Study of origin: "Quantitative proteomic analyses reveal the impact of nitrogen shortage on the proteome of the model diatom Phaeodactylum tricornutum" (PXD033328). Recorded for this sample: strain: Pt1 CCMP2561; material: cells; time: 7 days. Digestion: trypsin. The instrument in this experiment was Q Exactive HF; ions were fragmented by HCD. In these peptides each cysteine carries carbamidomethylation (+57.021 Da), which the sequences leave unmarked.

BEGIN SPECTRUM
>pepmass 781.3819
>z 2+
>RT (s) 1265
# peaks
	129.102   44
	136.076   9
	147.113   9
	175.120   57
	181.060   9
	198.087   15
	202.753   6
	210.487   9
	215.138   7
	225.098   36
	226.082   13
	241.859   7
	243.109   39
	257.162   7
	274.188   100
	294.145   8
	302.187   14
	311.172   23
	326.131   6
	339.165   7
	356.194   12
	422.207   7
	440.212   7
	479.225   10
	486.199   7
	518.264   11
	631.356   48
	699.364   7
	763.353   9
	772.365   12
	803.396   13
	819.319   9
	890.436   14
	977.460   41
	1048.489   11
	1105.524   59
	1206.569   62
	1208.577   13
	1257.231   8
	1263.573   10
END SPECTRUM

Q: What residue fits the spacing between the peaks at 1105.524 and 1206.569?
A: Difference 101.045, in line with threonine (T) (residue mass 101.048).

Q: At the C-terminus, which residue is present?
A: The residue is arginine (R).

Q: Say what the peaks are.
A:
ion	m/z
y1 +R	175.120
y5	518.264
y6 +L	631.356
y8 +GD	803.396
y9 +S	890.436
y10 +S	977.460
y11 +A	1048.489
y12 +G	1105.524
y13 +T	1206.569
b2 +QN	243.109
b3 +I	356.194
b2-H2O	225.098
b2-NH3	226.082
b3-NH3	339.165
b4-NH3	440.212
parent-H2O++	772.365
internal IT	215.138

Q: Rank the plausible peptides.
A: QNITGASSGDLSNAAR
ID confidence: 99%

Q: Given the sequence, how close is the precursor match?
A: Against the calculated m/z of 781.3819, the error is 0.0 ppm.

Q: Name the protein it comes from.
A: Uncharacterized protein (PHATRDRAFT_bd1686, B7S450), residues 400 to 415.

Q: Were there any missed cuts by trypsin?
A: None.